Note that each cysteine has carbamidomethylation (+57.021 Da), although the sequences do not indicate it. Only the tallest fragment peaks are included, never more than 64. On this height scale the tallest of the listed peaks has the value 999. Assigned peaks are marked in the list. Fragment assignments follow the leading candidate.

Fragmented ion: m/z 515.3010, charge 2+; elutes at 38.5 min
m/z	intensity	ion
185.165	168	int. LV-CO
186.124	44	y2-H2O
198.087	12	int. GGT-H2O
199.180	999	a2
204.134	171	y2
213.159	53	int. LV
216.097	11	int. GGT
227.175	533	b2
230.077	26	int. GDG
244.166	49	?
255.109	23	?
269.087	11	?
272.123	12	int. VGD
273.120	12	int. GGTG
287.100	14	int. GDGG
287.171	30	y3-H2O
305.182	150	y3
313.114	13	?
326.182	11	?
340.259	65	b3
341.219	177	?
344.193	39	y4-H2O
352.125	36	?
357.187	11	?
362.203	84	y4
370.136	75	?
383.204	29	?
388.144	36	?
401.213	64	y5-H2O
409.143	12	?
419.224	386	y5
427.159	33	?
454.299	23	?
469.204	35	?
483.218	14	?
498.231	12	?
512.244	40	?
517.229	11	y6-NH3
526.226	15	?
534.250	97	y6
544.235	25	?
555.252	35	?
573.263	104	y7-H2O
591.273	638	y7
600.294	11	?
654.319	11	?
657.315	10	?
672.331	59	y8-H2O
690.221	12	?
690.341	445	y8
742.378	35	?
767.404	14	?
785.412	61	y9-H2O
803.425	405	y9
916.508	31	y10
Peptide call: LILVGDGGTGK
Confidence: 99%
Modified residues: none; Formula: C45H80N12O15; Monoisotopic mass: 1028.5866 Da; Precursor mass error: +0.8 ppm; Bond coverage: 9 of 10; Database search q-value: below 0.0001; Protein: GTP-binding nuclear protein (LMXM_25_1420, E9AXM1); Residues: 14-24; Protein's organism: Leishmania mexicana; Observed mass: 1028.587 Da

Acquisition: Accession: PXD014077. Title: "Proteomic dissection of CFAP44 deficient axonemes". The material is from Leishmania mexicana MHOM/GT/2001/U1103. Experimental condition: strain: MHOM/GT/2001/U1103 Cas9 T7; material: flagellar skeletons (axonemes) of promastigotes; genotype: parental (Cas9 T7); extract: detergent- and salt-insoluble flagellar skeleton fraction. The protease here was trypsin. How were the spectra acquired? On Q Exactive, using HCD.